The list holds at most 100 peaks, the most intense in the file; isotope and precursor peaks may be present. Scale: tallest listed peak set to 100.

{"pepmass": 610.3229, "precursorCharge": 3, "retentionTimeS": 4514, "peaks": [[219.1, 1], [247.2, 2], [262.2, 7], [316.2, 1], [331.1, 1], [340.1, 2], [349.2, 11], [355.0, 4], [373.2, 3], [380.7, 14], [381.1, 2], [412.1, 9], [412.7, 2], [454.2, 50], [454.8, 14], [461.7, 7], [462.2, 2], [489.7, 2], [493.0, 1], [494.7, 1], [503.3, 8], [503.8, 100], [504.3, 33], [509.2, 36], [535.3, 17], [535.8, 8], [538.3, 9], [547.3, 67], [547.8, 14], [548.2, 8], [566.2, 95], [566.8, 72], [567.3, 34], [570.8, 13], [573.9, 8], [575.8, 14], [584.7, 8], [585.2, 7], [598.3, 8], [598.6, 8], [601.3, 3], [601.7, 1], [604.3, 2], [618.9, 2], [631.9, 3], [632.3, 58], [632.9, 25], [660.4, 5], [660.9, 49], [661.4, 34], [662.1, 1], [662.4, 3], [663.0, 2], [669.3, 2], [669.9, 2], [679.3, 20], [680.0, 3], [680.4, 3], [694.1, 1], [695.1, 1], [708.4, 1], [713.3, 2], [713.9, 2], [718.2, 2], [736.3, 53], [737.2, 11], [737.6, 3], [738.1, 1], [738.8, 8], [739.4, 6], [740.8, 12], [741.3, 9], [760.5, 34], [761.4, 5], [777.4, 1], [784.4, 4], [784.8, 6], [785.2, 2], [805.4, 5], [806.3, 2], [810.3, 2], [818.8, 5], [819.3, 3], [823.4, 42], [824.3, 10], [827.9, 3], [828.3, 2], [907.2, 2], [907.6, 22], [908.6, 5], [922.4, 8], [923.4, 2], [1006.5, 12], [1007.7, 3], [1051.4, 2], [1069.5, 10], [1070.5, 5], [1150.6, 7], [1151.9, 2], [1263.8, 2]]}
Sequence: (tmtpro)-ENIVFVSGIGC(cam)SSR
Assignment confidence: near certain
Could also be: -
Elemental formula: C72[13C]7H130N20[15N]2O25S; Calculated mass: 1827.9474 Da; Mass error: -0.3 ppm; Explained intensity: 75%; Backbone bonds with an ion: 11 of 13; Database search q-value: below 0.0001; Precursor neutral mass: 1827.947 Da; Order not shown by the fragments: E1-I3
Fragment assignments: y2 at 262.2, y3 at 349.2, b4²⁺ at 380.7, y8²⁺ at 412.1, b5²⁺ at 454.2, y9²⁺ at 461.7, b6²⁺ at 503.8, y4 at 509.2, y10²⁺ at 535.3, b7-H2O²⁺ at 538.3, b7²⁺ at 547.3, y5 at 566.2, b8-H2O²⁺ at 566.8, b8²⁺ or y11-H2O²⁺ at 575.8, y11²⁺ at 584.7, b9²⁺ at 632.3, b10²⁺ at 660.9, b3 at 661.4, y6 at 679.3, y7 at 736.3, y7 M+1 at 737.2, b11²⁺ at 740.8, b4 at 760.5, b4 M+1 at 761.4, b12²⁺ at 784.4, y8-H2O at 805.4, y8-H2O M+1 at 806.3, y8 at 823.4, y8 M+1 at 824.3, b13²⁺ at 827.9, b5 at 907.6, b5 M+1 at 908.6, y9 at 922.4, y9 M+1 at 923.4, b6 at 1006.5, b6 M+1 at 1007.7, y10-H2O at 1051.4, y10 at 1069.5, y10 M+1 at 1070.5, b9 at 1263.8

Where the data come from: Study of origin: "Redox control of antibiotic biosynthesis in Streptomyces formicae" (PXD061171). Source species: Streptomyces formicae. The proteins were cleaved with trypsin. For these measurements the instrument was Orbitrap Eclipse and fragmentation was done by CID. Expect fragment mass errors of up to 0.5 m/z.